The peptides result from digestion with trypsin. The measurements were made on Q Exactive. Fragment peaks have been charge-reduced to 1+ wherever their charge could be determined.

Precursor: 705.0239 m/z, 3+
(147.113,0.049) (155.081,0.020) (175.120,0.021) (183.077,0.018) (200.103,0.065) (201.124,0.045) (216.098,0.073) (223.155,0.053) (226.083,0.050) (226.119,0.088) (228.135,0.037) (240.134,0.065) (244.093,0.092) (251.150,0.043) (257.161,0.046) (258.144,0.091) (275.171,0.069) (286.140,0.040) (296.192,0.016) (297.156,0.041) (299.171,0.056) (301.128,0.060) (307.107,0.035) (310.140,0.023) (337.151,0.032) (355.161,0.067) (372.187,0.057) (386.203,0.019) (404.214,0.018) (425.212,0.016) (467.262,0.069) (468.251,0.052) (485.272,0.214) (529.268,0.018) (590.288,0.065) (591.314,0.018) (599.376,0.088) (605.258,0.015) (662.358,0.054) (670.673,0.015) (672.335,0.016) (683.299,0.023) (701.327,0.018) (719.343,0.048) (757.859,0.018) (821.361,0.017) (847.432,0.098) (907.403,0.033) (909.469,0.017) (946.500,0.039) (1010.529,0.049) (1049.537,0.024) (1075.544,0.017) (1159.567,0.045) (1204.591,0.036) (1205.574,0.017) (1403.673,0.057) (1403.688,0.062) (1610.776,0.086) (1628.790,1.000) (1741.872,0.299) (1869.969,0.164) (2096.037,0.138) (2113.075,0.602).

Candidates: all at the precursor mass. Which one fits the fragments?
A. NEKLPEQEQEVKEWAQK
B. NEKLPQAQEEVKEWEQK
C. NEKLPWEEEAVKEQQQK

Candidate B.

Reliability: 99%
Fragment matches: 147.11 -> y1 +K, 275.17 -> y2 +Q, 404.21 -> y3 +E, 590.29 -> y4 +W, 719.34 -> y5 +E, 847.43 -> y6 +K, 946.50 -> y7 +V, 1075.54 -> y8 +E, 1204.59 -> y9 +E, 1403.67 -> y11 +AQ, 1628.79 -> y13 +PQ, 1741.87 -> y14 +L, 1869.97 -> y15 +K, 244.09 -> b2 +NE, 372.19 -> b3 +K, 485.27 -> b4 +L, 909.47 -> b8, 257.16 -> y2-H2O, 258.14 -> y2-NH3, 386.20 -> y3-H2O, 701.33 -> y5-H2O, 529.27 -> y8-H2O++, 757.86 -> y12-NH3++, 1610.78 -> y13-H2O, 226.08 -> b2-H2O, 355.16 -> b3-NH3, 467.26 -> b4-H2O, 468.25 -> b4-NH3, 216.10 -> a2, 200.10 -> int(QA), 226.12 -> int(PQ), 297.16 -> int(PQA), 425.21 -> int(PQAQ), 683.30 -> int(PQAQEE)